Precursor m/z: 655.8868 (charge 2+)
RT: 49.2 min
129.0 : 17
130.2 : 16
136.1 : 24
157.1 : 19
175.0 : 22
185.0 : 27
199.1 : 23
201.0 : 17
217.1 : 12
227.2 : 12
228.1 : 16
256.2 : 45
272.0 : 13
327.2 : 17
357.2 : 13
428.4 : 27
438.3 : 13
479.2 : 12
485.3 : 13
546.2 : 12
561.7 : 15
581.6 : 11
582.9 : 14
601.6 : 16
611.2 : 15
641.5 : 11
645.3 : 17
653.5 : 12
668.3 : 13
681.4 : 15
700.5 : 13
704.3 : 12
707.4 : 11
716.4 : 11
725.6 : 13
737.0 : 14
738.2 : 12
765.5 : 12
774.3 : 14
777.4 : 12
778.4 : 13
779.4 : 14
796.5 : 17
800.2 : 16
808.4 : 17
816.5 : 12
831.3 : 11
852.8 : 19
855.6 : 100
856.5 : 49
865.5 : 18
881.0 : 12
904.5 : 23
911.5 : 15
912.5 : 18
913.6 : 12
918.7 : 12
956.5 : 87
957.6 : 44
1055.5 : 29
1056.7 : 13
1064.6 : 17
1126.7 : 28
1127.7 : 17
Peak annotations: 175.0 = y1, 546.2 = y4, 645.3 = y5, 855.6 = y7, 956.5 = y8, 1055.5 = y9, 1126.7 = y10, 185.0 = b2, 256.2 = b3, 765.5 = b8, 438.3 = b5-H2O, 228.1 = a3, 327.2 = a4, 157.1 = a2 or y1-H2O, 428.4 = y7++ or a5, 856.5 = y7 13C, 957.6 = y8 13C, 1056.7 = y9 13C, 1127.7 = y10 13C
Candidate: LAAVTPLVEELR, 0.99
Precursor error: -1.1 ppm; Intensity explained: 48%; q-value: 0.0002; Order not shown by the fragments: L1-A2, P6-L7, E9-L11

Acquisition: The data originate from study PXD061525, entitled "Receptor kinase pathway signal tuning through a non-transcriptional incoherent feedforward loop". Organism of origin: Arabidopsis thaliana. The study asks how CLE45 peptide signalling through the receptor kinase BAM3 regulates its downstream effector MAKR5 in Arabidopsis vascular development. MAKR5-GFP was immunoprecipitated from wild-type or bam3-2 backgrounds after mock or CLE45 treatment in three experiments (roots, seedlings, VISUAL-assay cotyledons). Interactors and MAKR5 phosphorylation were analysed by LC-MS/MS. Sample conditions: treatment: CLE45 peptide; material: roots; dose: 20 nM; time: 3 h treatment; extract: anti-GFP immunoprecipitate, gel lane 15-250 kDa. The digesting enzyme was trypsin. Acquisition instrument: Orbitrap Fusion. The fragment scans are low resolution (about ±0.5 m/z).